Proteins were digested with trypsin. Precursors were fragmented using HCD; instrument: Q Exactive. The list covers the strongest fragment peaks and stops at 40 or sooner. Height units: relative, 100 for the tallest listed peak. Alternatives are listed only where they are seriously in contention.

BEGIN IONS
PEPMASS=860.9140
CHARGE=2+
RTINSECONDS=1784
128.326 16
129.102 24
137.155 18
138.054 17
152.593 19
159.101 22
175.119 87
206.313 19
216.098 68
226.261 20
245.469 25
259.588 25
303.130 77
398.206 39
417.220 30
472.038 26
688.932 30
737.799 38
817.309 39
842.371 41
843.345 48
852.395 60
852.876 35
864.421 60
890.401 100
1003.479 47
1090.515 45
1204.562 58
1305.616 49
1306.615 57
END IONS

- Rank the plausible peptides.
  SQSLTNSLSTSDTSHR
Estimated confidence: firm, 99%
Not ruled out: -

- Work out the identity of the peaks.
  175.119 y1, 216.098 b2, 303.130 b3, 398.206 b4-18, 852.395 precursor-17^2, 890.401 y8, 1003.479 y9, 1090.515 y10, 1204.562 y11, 1305.616 y12, 1306.615 y12 M+1

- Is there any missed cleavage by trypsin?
  It has none.

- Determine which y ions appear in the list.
  y1, y8, y9, y10, y11 and y12.

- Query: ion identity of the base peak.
  m/z 890.401 is due to y8, that is, the last 8 residues (STSDTSHR), charge 1+.